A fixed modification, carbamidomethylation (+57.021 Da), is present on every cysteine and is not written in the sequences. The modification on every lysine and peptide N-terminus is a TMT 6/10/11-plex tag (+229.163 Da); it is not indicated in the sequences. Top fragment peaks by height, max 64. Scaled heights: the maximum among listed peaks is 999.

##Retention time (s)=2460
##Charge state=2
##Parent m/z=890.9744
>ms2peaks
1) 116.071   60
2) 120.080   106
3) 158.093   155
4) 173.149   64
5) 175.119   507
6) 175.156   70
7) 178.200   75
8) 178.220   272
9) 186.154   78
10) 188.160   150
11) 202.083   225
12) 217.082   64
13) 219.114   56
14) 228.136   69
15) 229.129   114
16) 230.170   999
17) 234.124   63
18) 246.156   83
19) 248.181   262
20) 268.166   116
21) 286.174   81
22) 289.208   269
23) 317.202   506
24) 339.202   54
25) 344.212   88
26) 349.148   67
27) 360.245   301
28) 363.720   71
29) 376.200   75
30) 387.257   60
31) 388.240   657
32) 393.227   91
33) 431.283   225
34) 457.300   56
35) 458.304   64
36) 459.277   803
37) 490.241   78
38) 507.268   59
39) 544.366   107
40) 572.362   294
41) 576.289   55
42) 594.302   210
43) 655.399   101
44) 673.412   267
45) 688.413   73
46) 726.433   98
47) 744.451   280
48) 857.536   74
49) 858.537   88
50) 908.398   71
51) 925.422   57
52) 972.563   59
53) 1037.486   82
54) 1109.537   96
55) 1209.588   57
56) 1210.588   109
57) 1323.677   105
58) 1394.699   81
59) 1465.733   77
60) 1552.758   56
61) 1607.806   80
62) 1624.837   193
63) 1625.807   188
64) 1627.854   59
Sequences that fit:
1) SAAITALNSESNFAR: 99%
Theoretical neutral mass: 1779.9318 Da | Error: +1.4 ppm | Bonds covered: 12 of 14 | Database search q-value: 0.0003 | Organism: Mus musculus | Neutral mass: 1779.934 Da | Residues the ladder does not order: N8-E10
Marked peaks: 230.170 is tag ion; 459.277 is b(3); 388.240 is b(2); 175.119 is y(1); 317.202 is b(1); 360.245 is a(2); 572.362 is b(4); 744.451 is b(6); 289.208 is a(1); 673.412 is b(5); 202.083 is int. NS; 431.283 is a(3); 594.302 is y(5); 158.093 is y(1)-NH3; 268.166 is int. AIT-H2O; 229.129 is y(2)-NH3; 544.366 is a(4); 120.080 is imm F; 655.399 is b(5)-H2O; 726.433 is b(6)-H2O; 393.227 is y(3); 246.156 is y(2); 286.174 is int. AIT; 490.241 is y(4)-NH3; 376.200 is y(3)-NH3; 857.536 is b(7); 228.136 is int. LN; 217.082 is int. SE; 507.268 is y(4); 1209.588 is y(11); 219.114 is int. FA; 576.289 is y(5)-H2O

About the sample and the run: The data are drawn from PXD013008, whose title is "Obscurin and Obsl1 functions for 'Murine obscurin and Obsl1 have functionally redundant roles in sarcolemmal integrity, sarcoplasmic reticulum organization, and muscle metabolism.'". Organism: Mus musculus. Enzyme used for proteolysis: trypsin. Mass spectrometer LTQ Orbitrap Elite, fragmentation HCD.